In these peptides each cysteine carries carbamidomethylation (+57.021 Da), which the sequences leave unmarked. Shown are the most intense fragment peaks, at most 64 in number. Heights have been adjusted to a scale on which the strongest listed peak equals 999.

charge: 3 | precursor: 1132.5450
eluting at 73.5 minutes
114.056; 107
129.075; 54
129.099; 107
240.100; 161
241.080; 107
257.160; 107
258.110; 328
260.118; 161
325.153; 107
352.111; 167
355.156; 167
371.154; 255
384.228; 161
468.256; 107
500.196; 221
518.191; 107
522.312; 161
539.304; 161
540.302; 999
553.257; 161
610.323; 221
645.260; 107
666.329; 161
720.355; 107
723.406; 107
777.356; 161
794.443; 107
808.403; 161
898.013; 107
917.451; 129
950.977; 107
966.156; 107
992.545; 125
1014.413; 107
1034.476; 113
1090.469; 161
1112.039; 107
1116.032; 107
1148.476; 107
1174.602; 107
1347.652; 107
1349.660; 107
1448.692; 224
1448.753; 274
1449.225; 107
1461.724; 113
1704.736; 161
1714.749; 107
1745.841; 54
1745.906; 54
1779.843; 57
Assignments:
114.06  b1
257.16  y2-H2O
371.15  b3
500.20  b4
540.30  y5
777.36  b7-H2O
917.45  y16^2+
1116.03  y21^2+
1349.66  y25^2+
1448.69  y27^2+
1461.72  y13
Proposed peptides:
1) (ac)-AEQEPTPEQLAAIAAENENSESVNYKPPAQK, 0.60
Neutral mass: 3394.613 Da

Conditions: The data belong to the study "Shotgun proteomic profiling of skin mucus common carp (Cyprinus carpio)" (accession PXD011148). Taxon: Cyprinus carpio. The digesting enzyme was trypsin. The instrument in this experiment was TripleTOF 5600.